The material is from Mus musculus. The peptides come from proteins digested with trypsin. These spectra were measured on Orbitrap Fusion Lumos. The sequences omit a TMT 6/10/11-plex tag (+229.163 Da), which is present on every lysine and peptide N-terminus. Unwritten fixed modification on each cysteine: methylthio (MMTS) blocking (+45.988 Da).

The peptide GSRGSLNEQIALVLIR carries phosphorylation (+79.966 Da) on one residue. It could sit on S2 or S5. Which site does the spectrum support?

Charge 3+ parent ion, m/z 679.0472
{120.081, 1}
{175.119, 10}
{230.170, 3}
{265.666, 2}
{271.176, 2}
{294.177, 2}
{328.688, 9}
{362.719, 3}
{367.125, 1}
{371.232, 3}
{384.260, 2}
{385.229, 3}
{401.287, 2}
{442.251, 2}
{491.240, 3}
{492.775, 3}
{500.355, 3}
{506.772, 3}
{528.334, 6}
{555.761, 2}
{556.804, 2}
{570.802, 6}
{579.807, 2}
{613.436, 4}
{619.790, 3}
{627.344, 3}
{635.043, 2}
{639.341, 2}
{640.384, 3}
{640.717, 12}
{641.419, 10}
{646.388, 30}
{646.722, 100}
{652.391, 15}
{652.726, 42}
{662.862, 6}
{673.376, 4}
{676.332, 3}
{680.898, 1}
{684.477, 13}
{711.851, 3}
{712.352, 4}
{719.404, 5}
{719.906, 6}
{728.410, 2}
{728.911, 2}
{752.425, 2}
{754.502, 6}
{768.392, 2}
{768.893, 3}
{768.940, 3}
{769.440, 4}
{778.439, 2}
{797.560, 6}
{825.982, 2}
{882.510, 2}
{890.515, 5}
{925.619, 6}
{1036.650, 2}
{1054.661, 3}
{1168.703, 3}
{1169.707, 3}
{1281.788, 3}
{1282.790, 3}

Modified at S5: GSRGS(+79.97)LNEQIALVLIR. The site that agrees with b3++ at 265.666 and b4++ at 294.177 is S5 and not S2.

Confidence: very strong, 98%
Annotated peaks:
* 175.119 = y1+
* 401.287 = y3+
* 500.355 = y4+
* 613.436 = y5+
* 684.477 = y6+
* 797.560 = y7+
* 925.619 = y8+
* 1054.661 = y9+
* 1168.703 = y10+
* 1281.788 = y11+
* 265.666 = b3++
* 294.177 = b4++
* 491.240 = b7++
* 555.761 = b8++
* 619.790 = b9++
* 676.332 = b10++
* 711.851 = b11++
* 768.392 = b12++
* 271.176 = y2-NH3+
* 384.260 = y3-NH3+
* 1036.650 = y9-H2O+
* 825.982 = y15-H3PO4++
* 328.688 = b5-H3PO4++
* 385.229 = b6-H3PO4++
* 442.251 = b7-H3PO4++
* 506.772 = b8-H3PO4++
* 570.802 = b9-H3PO4++
* 627.344 = b10-H3PO4++
* 662.862 = b11-H3PO4++
* 719.404 = b12-H3PO4++
* 768.940 = b13-H3PO4++
* 646.388 = precursor-H3PO4+++
* 673.376 = precursor-NH3+++
* 230.170 = intact tag
* 712.352 = b11++ 13C
* 719.906 = b12-H3PO4++ 13C
* 768.893 = b12++ 13C
* 769.440 = b13-H3PO4++ 13C
* 1169.707 = y10+ 13C
* 1282.790 = y11+ 13C